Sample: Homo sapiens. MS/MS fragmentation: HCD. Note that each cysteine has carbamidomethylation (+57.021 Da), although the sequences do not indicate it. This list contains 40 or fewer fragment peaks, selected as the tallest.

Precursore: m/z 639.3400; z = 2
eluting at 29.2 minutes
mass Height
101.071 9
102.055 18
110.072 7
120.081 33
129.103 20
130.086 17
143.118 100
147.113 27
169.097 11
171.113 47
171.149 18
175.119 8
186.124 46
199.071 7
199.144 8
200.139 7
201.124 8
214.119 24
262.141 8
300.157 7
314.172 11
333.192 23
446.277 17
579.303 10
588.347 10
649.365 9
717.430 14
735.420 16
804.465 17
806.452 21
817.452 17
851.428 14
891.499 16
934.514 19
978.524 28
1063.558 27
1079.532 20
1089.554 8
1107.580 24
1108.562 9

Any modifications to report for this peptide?
Modifications to report: none.

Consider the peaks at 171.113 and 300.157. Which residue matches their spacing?
Taking the difference yields 129.044, in agreement with glutamate (E), residue mass 129.043.

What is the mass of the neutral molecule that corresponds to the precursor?
From (m/z − 1.00728) × 2 we get 1276.665 Da.

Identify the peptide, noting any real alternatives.
GIESSSGTILWK
Assignment confidence: almost certain, 99%

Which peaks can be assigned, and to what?
147.113 (y1), 333.192 (y2), 446.277 (y3), 717.430 (y6), 804.465 (y7), 891.499 (y8), 978.524 (y9), 1107.580 (y10), 171.113 (b2), 300.157 (b3), 129.103 (y1-H2O), 130.086 (y1-NH3), 1089.554 (y10-H2O), 143.118 (a2), 102.055 (E immonium)
Further peaks fit a co-eluting peptide: NVEQAFQTIAR, charge 2, m/z 638.84; its peaks: 175.119 (y1), 214.119 (b2), 588.347 (y5), 735.420 (y6), 806.452 (y7), 934.514 (y8), 1063.558 (y9)